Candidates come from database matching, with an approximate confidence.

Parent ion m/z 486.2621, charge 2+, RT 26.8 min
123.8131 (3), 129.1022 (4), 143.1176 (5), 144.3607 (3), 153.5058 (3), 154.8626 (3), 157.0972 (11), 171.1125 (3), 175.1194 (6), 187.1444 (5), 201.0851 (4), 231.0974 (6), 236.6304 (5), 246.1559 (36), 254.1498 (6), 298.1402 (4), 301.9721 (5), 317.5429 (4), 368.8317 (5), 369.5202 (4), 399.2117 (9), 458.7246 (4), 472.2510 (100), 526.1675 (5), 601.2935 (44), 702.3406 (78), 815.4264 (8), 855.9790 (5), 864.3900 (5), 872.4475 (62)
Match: VGLTEPEAR
P(correct): 99%
Also possible: nothing close
PTMs: none | Precursor error: +1.3 ppm | Matched intensity: 86% | Bond coverage: 7 of 8 | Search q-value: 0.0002
Ions assigned:
129.1022  a(2)
143.1176  int. GL-CO
157.0972  b(2)
171.1125  int. GL
175.1194  y(1)
201.0851  int. EA
231.0974  int. TE
236.6304  y(4)²⁺
246.1559  y(2)
298.1402  int. PEA
399.2117  y(7)-H2O²⁺
472.2510  y(4)
601.2935  y(5)
702.3406  y(6)
815.4264  y(7)
872.4475  y(8)

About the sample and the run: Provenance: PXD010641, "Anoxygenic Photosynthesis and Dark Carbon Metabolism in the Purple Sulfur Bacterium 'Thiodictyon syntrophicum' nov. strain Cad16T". The biological source of the sample is Candidatus Thiodictyon syntrophicum str. Cad16. Sample details: strain: Cad16T; genome: GCA_002813775.1; material: cells from in situ dialysis bag culture; medium: autotrophic Pfennig's medium II; setting: Lake Cadagno chemocline, in situ. Digestion: trypsin. Mass spectrometer Q Exactive, fragmentation HCD.